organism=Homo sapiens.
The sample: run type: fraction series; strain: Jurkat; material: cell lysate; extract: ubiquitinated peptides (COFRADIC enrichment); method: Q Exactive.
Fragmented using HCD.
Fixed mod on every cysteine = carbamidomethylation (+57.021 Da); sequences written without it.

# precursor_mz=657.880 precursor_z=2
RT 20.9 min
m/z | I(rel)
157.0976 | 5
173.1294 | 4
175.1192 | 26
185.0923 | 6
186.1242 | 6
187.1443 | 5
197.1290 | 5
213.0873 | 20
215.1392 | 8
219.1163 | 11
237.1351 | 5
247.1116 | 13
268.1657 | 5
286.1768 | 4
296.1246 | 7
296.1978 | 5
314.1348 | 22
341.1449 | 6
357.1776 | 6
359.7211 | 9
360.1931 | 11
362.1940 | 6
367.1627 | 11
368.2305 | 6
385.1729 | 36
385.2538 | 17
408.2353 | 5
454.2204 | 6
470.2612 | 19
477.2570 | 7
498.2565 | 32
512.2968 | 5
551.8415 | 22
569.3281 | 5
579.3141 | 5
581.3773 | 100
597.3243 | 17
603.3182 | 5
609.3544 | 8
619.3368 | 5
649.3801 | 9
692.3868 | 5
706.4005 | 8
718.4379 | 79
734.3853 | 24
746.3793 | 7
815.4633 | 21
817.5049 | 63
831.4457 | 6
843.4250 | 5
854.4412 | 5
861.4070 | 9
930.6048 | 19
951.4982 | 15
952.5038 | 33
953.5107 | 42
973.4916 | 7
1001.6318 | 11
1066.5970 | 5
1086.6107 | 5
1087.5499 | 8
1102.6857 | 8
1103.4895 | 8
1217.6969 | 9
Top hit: PDTAIVHPVPIR
Estimated probability: 0.99
Mods: none
Elemental formula: C60H99N17O16
Taxon: Homo sapiens
Measured neutral mass: 1313.745 Da
What each peak is:
y1 175.1192
a2 185.0923
internal PV 197.1290
b2 213.0873
internal VH 237.1351
internal TAI-H2O 268.1657
internal TAI 286.1768
b3-H2O 296.1246
b3 314.1348
a4 357.1776
y6(2+) 359.7211
b4-H2O 367.1627
y3-NH3 368.2305
b4 385.1729
y3 385.2538
a5 470.2612
b5 498.2565
y10(2+) 551.8415
a6 569.3281
b6-H2O 579.3141
y5 581.3773
b6 597.3243
y11(2+) 609.3544
y6 718.4379
b7 734.3853
y7 817.5049
y9 1001.6318
y11 1217.6969